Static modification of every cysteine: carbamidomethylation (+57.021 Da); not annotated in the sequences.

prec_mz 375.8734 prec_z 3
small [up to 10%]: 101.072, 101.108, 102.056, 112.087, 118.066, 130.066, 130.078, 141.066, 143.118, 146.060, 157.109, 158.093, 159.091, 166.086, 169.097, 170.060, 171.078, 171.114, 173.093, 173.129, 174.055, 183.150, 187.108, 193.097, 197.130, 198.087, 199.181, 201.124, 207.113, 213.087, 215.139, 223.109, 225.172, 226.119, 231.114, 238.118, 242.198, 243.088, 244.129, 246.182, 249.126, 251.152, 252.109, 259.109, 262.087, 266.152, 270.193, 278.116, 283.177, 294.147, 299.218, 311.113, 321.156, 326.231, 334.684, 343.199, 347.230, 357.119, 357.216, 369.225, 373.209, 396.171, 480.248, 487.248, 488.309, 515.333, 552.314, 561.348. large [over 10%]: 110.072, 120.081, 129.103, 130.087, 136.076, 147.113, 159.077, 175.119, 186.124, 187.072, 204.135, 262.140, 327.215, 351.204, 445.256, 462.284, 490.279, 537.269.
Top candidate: RIGYVGEFGK
Confidence in the match: 99%
Mods: none | Molecular formula: C52H80N14O14 | Calculated monoisotopic mass: 1124.5978 Da | Precursor error: +0.5 ppm | Explained intensity: 73% | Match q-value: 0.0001 | Organism: Neurospora crassa | Precursor neutral mass: 1124.598 Da
Annotation:
imm K	101.108
imm E	102.056
imm R-NH3	112.087
imm F	120.081
y(1)-H2O	129.103
y(1)-NH3	130.087
imm Y	136.076
int IG-CO	143.118
y(1)	147.113
int GE-CO	159.077
int IG	171.114
y(2)-H2O	186.124
int GE	187.072
y(2)-NH3	187.108
y(2)	204.135
a(2)	242.198
b(2)	270.193
a(3)	299.218
b(3)	327.215
y(3)	351.204
a(4)	462.284
y(4)	480.248
b(4)	490.279
y(5)	537.269

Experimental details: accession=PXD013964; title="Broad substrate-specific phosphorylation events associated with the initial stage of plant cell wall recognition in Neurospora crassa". Species: Neurospora crassa. Enzymatic digestion was performed using trypsin. MS/MS acquired on Q Exactive.